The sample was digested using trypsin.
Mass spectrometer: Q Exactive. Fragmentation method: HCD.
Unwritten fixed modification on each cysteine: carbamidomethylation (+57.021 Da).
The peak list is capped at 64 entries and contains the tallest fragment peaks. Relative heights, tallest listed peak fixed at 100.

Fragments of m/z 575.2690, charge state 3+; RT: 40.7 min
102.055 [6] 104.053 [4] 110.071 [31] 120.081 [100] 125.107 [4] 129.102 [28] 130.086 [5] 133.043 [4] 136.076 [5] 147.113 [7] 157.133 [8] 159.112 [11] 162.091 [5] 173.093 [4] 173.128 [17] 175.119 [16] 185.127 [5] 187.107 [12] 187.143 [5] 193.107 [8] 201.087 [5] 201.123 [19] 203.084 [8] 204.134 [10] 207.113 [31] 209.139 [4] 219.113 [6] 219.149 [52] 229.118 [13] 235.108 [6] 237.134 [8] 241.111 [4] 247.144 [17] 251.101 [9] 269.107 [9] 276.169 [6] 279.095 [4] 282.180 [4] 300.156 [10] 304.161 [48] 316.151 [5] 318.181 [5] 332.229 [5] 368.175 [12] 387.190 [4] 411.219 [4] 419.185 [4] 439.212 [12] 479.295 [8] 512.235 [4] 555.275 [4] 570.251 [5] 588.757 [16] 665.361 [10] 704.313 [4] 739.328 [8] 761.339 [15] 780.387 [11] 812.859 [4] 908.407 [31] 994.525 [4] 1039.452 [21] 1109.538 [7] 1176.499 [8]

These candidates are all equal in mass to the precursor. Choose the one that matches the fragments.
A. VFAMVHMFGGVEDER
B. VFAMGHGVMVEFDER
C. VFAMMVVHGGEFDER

A
Matched b and y ions stand at 13 for A, 7 for B and 7 for C.

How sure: 99%
Peak assignments:
E immonium 102.055
M immonium 104.053
H immonium 110.071
F immonium 120.081
y1 175.119
int AM 203.084
int VH-CO 209.139
int FA 219.113
a2 219.149
int VE 229.118
int VH 237.134
int HM-CO 241.111
b2 247.144
int HM 269.107
y2 304.161
b3 318.181
int MVH 368.175
y3 419.185
int AMVH 439.212
y10++ 588.757
y6 704.313
y13++ 739.328
y7 761.339
y14++ 812.859
y8 908.407
y9 1039.452
y10 1176.499
Probable second peptide in the scan: LSVEALDTLDGEFKGK, charge 3, m/z 574.64; its peaks: y1 147.113, b2 201.123, y2 204.134, y3 332.229, y4 479.295, y6 665.361, y7 780.387, y10 1109.538